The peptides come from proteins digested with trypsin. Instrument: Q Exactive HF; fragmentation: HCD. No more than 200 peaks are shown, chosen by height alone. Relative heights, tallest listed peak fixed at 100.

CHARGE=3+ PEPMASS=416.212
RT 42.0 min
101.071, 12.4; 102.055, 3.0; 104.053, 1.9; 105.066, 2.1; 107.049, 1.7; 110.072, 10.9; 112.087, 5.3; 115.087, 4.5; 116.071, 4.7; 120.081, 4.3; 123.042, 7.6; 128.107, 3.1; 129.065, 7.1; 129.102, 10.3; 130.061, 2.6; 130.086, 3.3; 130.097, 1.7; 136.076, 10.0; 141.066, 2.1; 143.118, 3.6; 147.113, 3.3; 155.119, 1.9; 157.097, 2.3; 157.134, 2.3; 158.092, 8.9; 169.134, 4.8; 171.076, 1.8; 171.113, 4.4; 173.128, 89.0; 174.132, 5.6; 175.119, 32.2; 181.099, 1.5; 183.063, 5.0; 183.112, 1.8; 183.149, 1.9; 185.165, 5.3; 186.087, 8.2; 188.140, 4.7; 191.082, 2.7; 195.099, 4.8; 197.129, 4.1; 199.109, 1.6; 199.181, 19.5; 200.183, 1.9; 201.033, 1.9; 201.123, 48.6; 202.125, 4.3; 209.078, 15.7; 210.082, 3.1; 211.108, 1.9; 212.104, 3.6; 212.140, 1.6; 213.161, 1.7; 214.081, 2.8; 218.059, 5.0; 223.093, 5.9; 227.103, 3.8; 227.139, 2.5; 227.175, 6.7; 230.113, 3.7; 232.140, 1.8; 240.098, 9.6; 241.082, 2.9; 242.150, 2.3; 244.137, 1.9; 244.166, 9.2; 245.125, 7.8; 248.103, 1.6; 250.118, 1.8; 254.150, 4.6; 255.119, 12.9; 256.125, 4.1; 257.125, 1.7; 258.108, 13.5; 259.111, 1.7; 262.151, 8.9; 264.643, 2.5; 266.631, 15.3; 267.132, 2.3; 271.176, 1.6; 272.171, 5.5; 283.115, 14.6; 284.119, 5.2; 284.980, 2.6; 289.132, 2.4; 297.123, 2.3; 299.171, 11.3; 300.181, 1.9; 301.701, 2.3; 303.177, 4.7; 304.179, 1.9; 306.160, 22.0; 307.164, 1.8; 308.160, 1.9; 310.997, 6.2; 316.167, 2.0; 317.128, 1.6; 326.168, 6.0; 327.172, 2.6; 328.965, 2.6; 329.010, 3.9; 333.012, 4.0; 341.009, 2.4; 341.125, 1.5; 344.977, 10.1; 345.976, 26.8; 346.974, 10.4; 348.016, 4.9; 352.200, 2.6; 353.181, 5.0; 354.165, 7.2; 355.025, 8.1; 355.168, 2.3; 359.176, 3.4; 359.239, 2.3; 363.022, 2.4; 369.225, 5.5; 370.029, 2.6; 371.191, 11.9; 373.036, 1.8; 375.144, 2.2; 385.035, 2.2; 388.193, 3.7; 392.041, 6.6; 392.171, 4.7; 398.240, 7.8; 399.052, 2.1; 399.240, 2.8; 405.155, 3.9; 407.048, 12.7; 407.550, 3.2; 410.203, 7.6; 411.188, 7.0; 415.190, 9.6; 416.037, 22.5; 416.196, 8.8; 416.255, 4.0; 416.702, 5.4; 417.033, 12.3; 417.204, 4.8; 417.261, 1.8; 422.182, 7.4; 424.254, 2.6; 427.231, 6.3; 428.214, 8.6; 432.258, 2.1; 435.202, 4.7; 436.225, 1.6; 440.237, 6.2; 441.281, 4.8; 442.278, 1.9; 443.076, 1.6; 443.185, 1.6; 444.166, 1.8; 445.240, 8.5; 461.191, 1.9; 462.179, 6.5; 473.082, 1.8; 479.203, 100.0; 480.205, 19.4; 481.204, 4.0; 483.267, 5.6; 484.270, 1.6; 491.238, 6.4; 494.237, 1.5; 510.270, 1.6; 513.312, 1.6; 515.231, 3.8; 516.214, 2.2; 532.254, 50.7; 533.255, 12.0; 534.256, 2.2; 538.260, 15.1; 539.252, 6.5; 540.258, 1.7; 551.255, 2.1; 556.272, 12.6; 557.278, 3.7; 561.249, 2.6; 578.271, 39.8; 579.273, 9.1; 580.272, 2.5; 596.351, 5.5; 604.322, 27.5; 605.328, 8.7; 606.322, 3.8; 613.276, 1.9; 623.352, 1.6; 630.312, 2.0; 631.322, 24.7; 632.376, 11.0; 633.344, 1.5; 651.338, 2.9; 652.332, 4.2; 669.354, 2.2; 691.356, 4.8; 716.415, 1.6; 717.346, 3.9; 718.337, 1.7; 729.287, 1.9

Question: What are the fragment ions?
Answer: 101.071 [a1], 102.055 [Imm-E], 112.087 [Imm-R-NH3], 158.092 [y1-NH3], 175.119 [y1], 230.113 [a2], 240.098 [b2-H2O], 241.082 [b2-NH3], 244.137 [y2-H2O], 245.125 [y2-NH3], 258.108 [b2], 259.111 [b2 isotope], 262.151 [y2], 299.171 [int. IGQ], 317.128 [int. VGC[Carbamidomethyl]], 353.181 [b3-H2O], 354.165 [b3-NH3], 355.168 [b3-NH3 isotope], 371.191 [b3], 398.240 [int. GQIV], 399.240 [int. GQIV isotope], 405.155 [y3-NH3], 411.188 [b4-NH3], 422.182 [y3], 428.214 [b4], 461.191 [y4-H2O], 462.179 [y4-NH3], 479.203 [y4], 480.205 [y4 isotope], 481.204 [y4 2nd isotope], 538.260 [b5-H2O], 556.272 [b5], 557.278 [b5 isotope], 561.249 [y5-NH3], 578.271 [y5], 579.273 [y5 isotope], 580.272 [y5 2nd isotope], 652.332 [b6-NH3], 669.354 [b6], 691.356 [y6]

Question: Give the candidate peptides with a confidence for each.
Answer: QEIGQIVGC[Carbamidomethyl]SR
Posterior probability: 99%

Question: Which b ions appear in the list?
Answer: b2, b3, b4, b5 and b6.

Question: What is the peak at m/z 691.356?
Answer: At m/z 691.356: y6, corresponding to the last 6 residues (IVGCSR), charge 1+.

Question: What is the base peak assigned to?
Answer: At m/z 479.203 the ion is y4, which denotes the last 4 residues (GCSR), charge 1+.